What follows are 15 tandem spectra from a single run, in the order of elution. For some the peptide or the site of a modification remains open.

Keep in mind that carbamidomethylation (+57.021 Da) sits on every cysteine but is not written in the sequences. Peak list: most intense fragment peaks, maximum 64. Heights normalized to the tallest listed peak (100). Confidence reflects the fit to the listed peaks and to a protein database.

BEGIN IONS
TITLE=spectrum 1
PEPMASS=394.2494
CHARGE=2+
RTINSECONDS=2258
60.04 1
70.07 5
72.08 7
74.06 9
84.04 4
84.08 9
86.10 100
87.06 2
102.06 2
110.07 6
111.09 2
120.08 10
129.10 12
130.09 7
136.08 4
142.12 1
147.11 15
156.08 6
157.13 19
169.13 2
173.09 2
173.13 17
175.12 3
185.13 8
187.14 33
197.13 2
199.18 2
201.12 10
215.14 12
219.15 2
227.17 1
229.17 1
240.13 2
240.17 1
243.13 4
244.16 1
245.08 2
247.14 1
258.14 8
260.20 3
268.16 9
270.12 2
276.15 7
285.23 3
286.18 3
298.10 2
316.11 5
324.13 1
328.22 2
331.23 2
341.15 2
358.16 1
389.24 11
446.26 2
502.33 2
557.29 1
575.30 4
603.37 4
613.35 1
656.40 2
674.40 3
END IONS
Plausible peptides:
- LATILEK	0.99
Modified residues: none; Precursor neutral mass: 786.484 Da
Marked peaks:
86.10	Imm-L/I
187.14	TI-CO internal
157.13	a_2
147.11	y_1
129.10	y_1-H2O
215.14	TI internal
389.24	y_3
74.06	Imm-T
268.16	b_3-H2O
84.08	Imm-K-NH3
258.14	y_2-H2O
185.13	b_2
276.15	y_2
130.09	y_1-NH3
603.37	y_5
84.04	Imm-E-H2O
243.13	LE internal
286.18	b_3
674.40	y_6
328.22	TIL internal
502.33	y_4
197.13	TI-H2O internal
102.06	Imm-E
656.40	y_6-H2O
199.18	IL-CO internal
173.09	AT internal
227.17	IL internal

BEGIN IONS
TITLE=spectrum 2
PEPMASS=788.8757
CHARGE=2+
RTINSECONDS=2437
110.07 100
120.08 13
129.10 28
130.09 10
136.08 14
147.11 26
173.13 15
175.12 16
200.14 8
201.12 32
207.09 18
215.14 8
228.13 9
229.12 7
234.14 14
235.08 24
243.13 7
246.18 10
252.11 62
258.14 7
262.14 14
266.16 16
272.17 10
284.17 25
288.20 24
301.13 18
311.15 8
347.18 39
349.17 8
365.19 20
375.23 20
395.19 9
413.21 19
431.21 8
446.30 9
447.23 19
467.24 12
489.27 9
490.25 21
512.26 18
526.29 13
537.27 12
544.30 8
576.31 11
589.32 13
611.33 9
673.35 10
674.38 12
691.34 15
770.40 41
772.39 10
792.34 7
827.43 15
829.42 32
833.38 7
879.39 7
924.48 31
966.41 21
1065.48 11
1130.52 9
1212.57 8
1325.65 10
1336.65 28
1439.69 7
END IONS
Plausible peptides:
- HNLFVSSTEDYHK	0.99
Modified residues: none; Source protein: T-complex protein 1 subunit epsilon (G4VF75); Residues: 269-281; Precursor neutral mass: 1575.737 Da
Marked peaks:
110.07	Imm-H
252.11	b_2
347.18	b_3-H2O
129.10	y_1-H2O
147.11	y_1
284.17	y_2
235.08	b_2-NH3
966.41	y_8
365.19	b_3
447.23	y_3
512.26	b_4
301.13	YH internal
266.16	y_2-H2O
136.08	Imm-Y
120.08	Imm-F
1065.48	y_9
1325.65	y_11
130.09	y_1-NH3
228.13	NL internal
611.33	b_5
1130.52	b_10
200.14	NL-CO internal
1212.57	y_10
879.39	y_7
1439.69	y_12
792.34	y_6
Probable second peptide in the scan: M(ox)SGSGDTPGPPNIDSK/2 at m/z 788.35, with y_2 234.14, y_3 349.17, y_6 673.35, y_7 770.40, y_8 827.43, y_9 924.48

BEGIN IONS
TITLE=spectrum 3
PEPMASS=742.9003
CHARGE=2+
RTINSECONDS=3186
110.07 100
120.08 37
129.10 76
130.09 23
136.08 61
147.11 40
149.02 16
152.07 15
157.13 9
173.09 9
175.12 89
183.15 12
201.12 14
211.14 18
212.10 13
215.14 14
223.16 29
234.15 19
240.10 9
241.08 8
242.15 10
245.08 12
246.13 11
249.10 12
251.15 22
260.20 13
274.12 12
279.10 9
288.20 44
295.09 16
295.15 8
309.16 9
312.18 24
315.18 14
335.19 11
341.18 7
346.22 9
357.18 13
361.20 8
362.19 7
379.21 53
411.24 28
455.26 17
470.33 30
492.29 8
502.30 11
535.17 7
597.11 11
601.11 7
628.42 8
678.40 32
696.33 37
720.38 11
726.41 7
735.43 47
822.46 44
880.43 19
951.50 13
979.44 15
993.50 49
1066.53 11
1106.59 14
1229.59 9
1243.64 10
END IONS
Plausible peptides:
- IQHILCTGNLTSK	0.99
Modified residues: only the fixed ones; Precursor neutral mass: 1483.786 Da
Marked peaks:
110.07	Imm-H
129.10	y_1-H2O
379.21	b_3
993.50	y_9
147.11	y_1
130.09	y_1-NH3
880.43	y_8
234.15	y_2
1106.59	y_10
335.19	y_3
720.38	y_7
1243.64	y_11
242.15	b_2
361.20	b_3-H2O
492.29	b_4
362.19	b_3-NH3

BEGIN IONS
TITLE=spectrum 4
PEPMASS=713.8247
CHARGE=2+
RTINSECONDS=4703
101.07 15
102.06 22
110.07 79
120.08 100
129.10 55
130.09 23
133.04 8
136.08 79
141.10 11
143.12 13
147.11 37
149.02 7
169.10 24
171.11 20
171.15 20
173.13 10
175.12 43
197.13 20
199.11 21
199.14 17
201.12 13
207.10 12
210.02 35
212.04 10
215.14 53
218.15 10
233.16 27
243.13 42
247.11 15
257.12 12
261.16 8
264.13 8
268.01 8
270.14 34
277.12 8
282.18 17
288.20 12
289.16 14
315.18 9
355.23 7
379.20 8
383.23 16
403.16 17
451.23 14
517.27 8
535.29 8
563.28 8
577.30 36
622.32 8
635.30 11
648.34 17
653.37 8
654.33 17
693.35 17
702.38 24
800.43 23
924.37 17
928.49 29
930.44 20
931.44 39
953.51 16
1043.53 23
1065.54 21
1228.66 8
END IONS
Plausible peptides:
- LEFLCETDTNGK	0.90
Modified residues: only the fixed ones; Precursor neutral mass: 1425.635 Da
Marked peaks:
120.08	Imm-F
129.10	y_1-H2O
215.14	a_2
243.13	b_2
147.11	y_1
130.09	y_1-NH3
102.06	Imm-E
924.37	y_8
635.30	y_6
133.04	Imm-C(cam)
Probable second peptide in the scan: TPALIFEHVENR/2 at m/z 713.38, with y_1 175.12, b_2 199.11, b_3 270.14, y_2 289.16, b_4 383.23, y_4 517.27, y_5 654.33, y_7 930.44, y_8 1043.53

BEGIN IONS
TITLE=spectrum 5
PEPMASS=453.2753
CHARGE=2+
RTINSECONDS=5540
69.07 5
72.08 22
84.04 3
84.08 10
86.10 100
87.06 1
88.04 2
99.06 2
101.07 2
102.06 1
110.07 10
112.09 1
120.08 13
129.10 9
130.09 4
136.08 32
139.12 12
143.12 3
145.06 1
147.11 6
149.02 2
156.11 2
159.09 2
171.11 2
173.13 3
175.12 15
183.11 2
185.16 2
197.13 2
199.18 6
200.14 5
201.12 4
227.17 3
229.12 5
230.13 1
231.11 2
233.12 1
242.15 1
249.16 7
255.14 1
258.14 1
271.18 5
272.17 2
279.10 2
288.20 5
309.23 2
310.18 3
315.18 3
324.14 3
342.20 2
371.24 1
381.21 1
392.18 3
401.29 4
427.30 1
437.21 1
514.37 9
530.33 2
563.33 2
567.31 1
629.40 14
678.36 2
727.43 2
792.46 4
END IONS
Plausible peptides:
- IYDLIIR	0.99
Modified residues: none; Precursor neutral mass: 904.536 Da
Marked peaks:
86.10	Imm-L/I
136.08	Imm-Y
175.12	y_1
629.40	y_5
514.37	y_4
249.16	a_2
199.18	LI-CO internal
288.20	y_2
271.18	y_2-NH3
229.12	DL internal
792.46	y_6
201.12	DL-CO internal
401.29	y_3
392.18	b_3
227.17	LI internal
342.20	DLI internal
88.04	Imm-D
279.10	YD internal
112.09	Imm-R-NH3

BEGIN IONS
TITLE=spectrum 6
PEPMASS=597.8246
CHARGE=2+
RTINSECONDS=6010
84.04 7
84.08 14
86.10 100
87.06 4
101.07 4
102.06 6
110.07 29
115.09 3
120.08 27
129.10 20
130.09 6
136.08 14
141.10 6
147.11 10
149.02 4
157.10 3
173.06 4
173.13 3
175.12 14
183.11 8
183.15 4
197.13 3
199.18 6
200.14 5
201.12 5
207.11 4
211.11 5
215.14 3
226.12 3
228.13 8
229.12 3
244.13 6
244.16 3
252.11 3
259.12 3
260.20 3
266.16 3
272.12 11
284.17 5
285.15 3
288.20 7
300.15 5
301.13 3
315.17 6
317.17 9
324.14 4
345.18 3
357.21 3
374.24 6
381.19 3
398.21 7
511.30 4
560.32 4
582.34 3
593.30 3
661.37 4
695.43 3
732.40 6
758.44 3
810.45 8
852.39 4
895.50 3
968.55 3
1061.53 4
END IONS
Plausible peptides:
- DGVIDAIINHK	0.99
Modified residues: none; Source protein: 26S proteasome regulatory subunit RPN3 (G4LV41); Residues: 306-316; Precursor neutral mass: 1193.635 Da
Marked peaks:
86.10	Imm-L/I
110.07	Imm-H
129.10	y_1-H2O
84.08	Imm-K-NH3
272.12	b_3
147.11	y_1
228.13	IN internal
810.45	y_7
398.21	y_3
244.13	a_3
130.09	y_1-NH3
284.17	y_2
300.15	IDA internal
201.12	ID-CO internal
200.14	IN-CO internal
87.06	Imm-N
511.30	y_4
173.06	b_2
229.12	ID internal
266.16	y_2-H2O
381.19	y_3-NH3
252.11	NH internal
157.10	GV internal

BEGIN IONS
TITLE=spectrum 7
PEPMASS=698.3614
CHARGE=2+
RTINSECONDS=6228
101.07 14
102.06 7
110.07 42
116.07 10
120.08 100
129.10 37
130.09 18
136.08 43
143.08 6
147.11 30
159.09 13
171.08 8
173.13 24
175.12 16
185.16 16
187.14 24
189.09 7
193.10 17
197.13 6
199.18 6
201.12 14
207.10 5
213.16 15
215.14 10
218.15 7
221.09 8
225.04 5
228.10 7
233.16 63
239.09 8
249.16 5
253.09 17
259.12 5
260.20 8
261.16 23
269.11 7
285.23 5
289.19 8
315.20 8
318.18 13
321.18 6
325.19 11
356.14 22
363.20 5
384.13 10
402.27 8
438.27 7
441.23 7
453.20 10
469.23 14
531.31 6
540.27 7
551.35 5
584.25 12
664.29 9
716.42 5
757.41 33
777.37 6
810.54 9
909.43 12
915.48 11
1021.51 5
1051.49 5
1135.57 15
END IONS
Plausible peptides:
- FLGYGTPEELAAK	0.99
Modified residues: none; Source protein: Prohormone-4 (G4LZA8); Residues: 103-115; Precursor neutral mass: 1394.708 Da
Marked peaks:
120.08	Imm-F
233.16	a_2
136.08	Imm-Y
129.10	y_1-H2O
757.41	y_7
147.11	y_1
261.16	b_2
356.14	PEE internal
130.09	y_1-NH3
193.10	GY-CO internal
1135.57	y_11
201.12	y_2-NH3
469.23	PEEL internal
318.18	b_3
915.48	y_9
221.09	GY internal
402.27	y_4
289.19	y_3
102.06	Imm-E
540.27	PEELA internal
218.15	y_2
531.31	y_5
143.08	AA internal

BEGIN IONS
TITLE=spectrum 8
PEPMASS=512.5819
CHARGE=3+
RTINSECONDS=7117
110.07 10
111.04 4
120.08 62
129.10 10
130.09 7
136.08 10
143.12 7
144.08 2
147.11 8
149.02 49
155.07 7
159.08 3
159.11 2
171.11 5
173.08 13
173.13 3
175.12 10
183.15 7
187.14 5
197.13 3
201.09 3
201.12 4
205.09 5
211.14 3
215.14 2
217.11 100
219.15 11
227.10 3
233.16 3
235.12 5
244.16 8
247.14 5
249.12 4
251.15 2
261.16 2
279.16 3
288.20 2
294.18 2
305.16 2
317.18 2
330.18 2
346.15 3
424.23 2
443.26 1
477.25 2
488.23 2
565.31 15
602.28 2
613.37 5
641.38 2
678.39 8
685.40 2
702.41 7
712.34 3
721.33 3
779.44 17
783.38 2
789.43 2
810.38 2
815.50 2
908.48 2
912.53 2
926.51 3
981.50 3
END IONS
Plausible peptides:
- VAEFIEDMIGM(ox)HK	0.70
- VAEFIEDM(ox)IGMHK	0.05
The site of the modification is ambiguous.
Precursor neutral mass: 1534.724 Da
Marked peaks, assuming the first:
120.08	Imm-F
129.10	y_1-H2O
147.11	y_1
143.12	a_2
130.09	y_1-NH3
171.11	b_2
488.23	y_4
424.23	y_4-CH4SO
783.38	y_7-CH4SO
Probable second peptide in the scan: VFTIGSVFR/2 at m/z 513.29, with y_1 175.12, b_2 247.14, y_5 565.31, y_6 678.39, y_7 779.44, y_8 926.51

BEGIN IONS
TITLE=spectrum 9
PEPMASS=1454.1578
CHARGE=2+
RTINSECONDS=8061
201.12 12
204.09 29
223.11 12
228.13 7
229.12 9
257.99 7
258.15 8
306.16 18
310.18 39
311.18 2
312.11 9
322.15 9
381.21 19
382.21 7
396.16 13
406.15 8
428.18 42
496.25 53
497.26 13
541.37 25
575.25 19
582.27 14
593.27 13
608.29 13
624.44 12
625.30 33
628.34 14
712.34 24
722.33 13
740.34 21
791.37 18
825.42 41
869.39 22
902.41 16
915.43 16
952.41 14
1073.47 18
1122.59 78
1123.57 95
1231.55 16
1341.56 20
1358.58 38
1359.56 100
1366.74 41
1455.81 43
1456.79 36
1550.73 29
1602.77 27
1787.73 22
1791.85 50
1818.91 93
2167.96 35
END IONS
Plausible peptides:
- ESAPAHFETCVEPTNDPSLTVEWYK	0.90
Modified residues: only the fixed ones; Precursor neutral mass: 2906.301 Da
Marked peaks:
1122.59	y_9
496.25	y_3
428.18	PTND internal
825.42	y_6
310.18	y_2
1358.58	b_12
2167.96	y_18
625.30	y_4
712.34	a_7
869.39	b_8
740.34	b_7
575.25	b_6-H2O
306.16	PAH internal
952.41	b_9-H2O
582.27	PAHFE internal
722.33	b_7-H2O
593.27	b_6

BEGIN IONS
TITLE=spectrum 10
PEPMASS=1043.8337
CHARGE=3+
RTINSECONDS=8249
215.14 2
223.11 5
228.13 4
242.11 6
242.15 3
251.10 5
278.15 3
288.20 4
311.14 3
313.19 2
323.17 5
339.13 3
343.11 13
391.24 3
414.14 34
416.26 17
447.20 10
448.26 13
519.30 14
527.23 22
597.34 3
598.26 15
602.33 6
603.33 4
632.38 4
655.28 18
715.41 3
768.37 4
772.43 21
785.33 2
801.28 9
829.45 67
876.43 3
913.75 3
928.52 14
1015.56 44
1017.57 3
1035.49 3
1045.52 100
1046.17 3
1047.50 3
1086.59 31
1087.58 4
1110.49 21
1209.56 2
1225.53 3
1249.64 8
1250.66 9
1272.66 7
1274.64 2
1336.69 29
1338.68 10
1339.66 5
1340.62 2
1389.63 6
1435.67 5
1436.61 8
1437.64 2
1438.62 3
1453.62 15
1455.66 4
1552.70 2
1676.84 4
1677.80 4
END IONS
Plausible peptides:
- EVDPLVHNM(ox)SAEDPGSVSYASVGGLADQIR	0.90
Modified residues: oxidation on M9; Precursor neutral mass: 3128.479 Da
Marked peaks:
829.45	y_8
1015.56	y_10
1086.59	y_11
1336.69	y_13
772.43	y_7
416.26	y_3
1453.62	b_13
928.52	y_9
1436.61	b_13-NH3
1249.64	y_12
1389.63	b_13-CH4SO
242.11	PGS internal
602.33	y_5
1676.84	y_17
288.20	y_2
228.13	GGL internal
715.41	y_6
242.15	GLA internal
1209.56	b_11

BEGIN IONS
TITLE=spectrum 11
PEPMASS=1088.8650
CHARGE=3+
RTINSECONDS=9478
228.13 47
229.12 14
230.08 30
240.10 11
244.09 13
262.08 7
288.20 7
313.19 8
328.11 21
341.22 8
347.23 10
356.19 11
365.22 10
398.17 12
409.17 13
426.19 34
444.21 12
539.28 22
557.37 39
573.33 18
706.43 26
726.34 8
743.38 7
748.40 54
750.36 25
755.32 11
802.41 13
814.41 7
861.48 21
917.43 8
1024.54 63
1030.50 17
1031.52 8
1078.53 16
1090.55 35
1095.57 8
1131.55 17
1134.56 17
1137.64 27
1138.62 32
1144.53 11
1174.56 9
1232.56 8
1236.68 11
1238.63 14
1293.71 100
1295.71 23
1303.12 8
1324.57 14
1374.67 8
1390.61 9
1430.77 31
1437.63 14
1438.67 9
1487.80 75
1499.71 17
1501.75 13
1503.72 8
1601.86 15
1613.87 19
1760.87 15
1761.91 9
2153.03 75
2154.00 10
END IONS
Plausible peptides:
- VQQTGEQDLITCMCLGHGVIYIGSASGTLR	0.90
Modified residues: only the fixed ones; Source protein: LLGL domain-containing protein (A0A5K4FD99); Residues: 132-161; Precursor neutral mass: 3263.573 Da
Marked peaks:
1293.71	y_13
1487.80	y_15
2153.03	y_20
1024.54	y_10
748.40	y_8
228.13	b_2
1430.77	y_14
861.48	y_9
229.12	DL internal
244.09	QD internal
1236.68	y_12
356.19	b_3
1438.67	b_27++
1303.12	y_24-NH3++
288.20	y_2
262.08	TC internal

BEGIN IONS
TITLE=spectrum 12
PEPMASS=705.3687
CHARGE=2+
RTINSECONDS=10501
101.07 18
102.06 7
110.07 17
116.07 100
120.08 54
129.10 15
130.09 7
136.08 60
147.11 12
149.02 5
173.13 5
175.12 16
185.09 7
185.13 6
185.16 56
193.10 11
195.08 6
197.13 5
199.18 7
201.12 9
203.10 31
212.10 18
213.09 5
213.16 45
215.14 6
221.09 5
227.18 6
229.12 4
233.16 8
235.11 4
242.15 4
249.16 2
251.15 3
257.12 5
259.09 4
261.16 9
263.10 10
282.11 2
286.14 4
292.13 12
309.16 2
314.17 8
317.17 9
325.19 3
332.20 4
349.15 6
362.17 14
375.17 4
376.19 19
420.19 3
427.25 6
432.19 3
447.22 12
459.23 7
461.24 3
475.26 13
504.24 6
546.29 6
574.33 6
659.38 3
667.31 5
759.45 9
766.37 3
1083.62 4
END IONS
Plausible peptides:
- IVVDFLAGYQTSP	0.90
Modified residues: none; Source protein: ATP synthase subunit alpha (G4VLJ0); Residues: 535-547; Precursor neutral mass: 1408.723 Da
Marked peaks:
116.07	y_1
136.08	Imm-Y
185.16	a_2
120.08	Imm-F
213.16	b_2
203.10	y_2
376.19	DFL internal
101.07	Imm-Q
362.17	VDF internal
475.26	VDFL internal
292.13	YQ internal
193.10	GY-CO internal
263.10	DF internal
261.16	FL internal
314.17	VVD internal
233.16	FL-CO internal
185.09	y_2-H2O
574.33	b_5
185.13	LA internal
427.25	b_4
349.15	GYQ internal
221.09	GY internal
332.20	FLA internal
242.15	LAG internal
286.14	y_3-H2O
420.19	AGYQ internal
461.24	VVDF internal

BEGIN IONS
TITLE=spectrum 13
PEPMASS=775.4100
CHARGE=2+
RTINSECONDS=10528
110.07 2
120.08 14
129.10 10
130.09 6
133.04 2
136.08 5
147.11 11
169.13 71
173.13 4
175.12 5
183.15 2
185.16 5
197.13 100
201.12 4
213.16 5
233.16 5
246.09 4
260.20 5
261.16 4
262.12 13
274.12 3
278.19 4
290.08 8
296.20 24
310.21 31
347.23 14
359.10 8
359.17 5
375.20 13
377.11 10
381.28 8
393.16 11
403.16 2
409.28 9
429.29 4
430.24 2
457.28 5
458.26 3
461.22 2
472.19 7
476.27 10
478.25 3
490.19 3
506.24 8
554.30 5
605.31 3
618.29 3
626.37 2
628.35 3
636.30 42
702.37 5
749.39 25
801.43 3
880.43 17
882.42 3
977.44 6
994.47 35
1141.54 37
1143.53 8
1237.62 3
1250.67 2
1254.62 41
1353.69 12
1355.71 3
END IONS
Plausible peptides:
- VPVLFNMICESLK	0.99
Modified residues: only the fixed ones; Precursor neutral mass: 1548.805 Da
Marked peaks:
197.13	b_2
169.13	a_2
636.30	y_5
1254.62	y_10
1141.54	y_9
994.47	y_8
310.21	PVL internal
749.39	y_6
296.20	b_3
880.43	y_7
347.23	y_3
120.08	Imm-F
262.12	FN internal
375.20	LFN internal
1353.69	y_11
147.11	y_1
393.16	FNM internal
377.11	CES internal
129.10	y_1-H2O
476.27	y_4
409.28	b_4
506.24	LFNM internal
359.10	CES-H2O internal
290.08	CE internal
381.28	a_4
130.09	y_1-NH3
977.44	y_8-NH3
233.16	LF-CO internal
359.17	NMI internal
260.20	y_2
185.16	VL-CO internal
457.28	PVLF internal
213.16	VL internal
702.37	PVLFNM internal
278.19	b_3-H2O
261.16	LF internal
201.12	SL internal
173.13	SL-CO internal
246.09	NM internal
458.26	y_4-H2O
274.12	IC internal
490.19	ICES internal
801.43	b_7
618.29	y_5-H2O
133.04	Imm-C(cam)
403.16	ICE internal

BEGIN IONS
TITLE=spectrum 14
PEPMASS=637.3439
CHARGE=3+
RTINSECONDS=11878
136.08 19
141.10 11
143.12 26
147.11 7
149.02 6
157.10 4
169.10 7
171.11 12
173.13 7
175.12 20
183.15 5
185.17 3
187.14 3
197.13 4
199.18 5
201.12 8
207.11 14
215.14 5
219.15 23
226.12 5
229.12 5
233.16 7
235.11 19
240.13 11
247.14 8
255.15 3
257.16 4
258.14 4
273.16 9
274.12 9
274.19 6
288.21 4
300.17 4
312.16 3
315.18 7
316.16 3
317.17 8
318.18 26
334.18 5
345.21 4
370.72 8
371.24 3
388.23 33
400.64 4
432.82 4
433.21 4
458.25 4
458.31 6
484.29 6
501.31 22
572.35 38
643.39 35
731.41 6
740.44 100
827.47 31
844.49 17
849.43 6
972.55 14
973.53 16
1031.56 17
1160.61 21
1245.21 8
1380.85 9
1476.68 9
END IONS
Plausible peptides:
- GIFVSFVEGFSPAALGGVR	0.99
Modified residues: none; Source protein: Putative syntenin (G4VM57); Residues: 134-152; Precursor neutral mass: 1909.010 Da
Marked peaks:
740.44	y_8
572.35	y_6
643.39	y_7
388.23	y_4
827.47	y_9
318.18	b_3
143.12	a_2
219.15	FV-CO internal
501.31	y_5
1160.61	y_12
175.12	y_1
235.11	SF internal
1031.56	y_11
207.11	SF-CO internal
171.11	b_2
240.13	PAA internal
141.10	PA-CO internal
370.72	y_8++
201.12	VE-CO internal
247.14	FV internal
169.10	PA internal
274.19	y_2
484.29	y_5-NH3
229.12	VE internal
334.18	FVS internal
157.10	GV internal
300.17	b_3-H2O
433.21	FVEG internal
257.16	y_2-NH3
316.16	FVS-H2O internal

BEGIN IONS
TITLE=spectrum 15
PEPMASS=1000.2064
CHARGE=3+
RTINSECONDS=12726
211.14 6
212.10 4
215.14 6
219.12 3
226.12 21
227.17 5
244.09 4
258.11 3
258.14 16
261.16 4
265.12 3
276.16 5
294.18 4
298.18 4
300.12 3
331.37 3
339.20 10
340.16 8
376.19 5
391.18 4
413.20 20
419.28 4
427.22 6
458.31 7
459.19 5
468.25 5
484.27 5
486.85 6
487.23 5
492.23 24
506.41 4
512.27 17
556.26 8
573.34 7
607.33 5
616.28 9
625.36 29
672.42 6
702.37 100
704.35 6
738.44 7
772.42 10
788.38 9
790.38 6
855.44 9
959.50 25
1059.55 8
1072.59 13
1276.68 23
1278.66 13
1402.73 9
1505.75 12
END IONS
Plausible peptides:
- ILPLSDVIFPNQFEAEILSGIPITDEK	0.90
Modified residues: none; Precursor neutral mass: 2997.597 Da
Marked peaks:
702.37	y_6
959.50	y_9
492.23	y_4
413.20	PLSD internal
512.27	PLSDV internal
258.14	y_2-H2O
1072.59	y_10
855.44	y_8-NH3
340.16	PNQ internal
556.26	PITDE internal
738.44	b_7
427.22	PITD internal
276.16	y_2
487.23	FPNQ internal
227.17	b_2
391.18	y_3
298.18	PLS internal

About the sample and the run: Sample species: Schistosoma mansoni. Recorded for this sample: material: male head; time: adult, 45 days after mouse infection; sex: male. Proteins were digested with trypsin.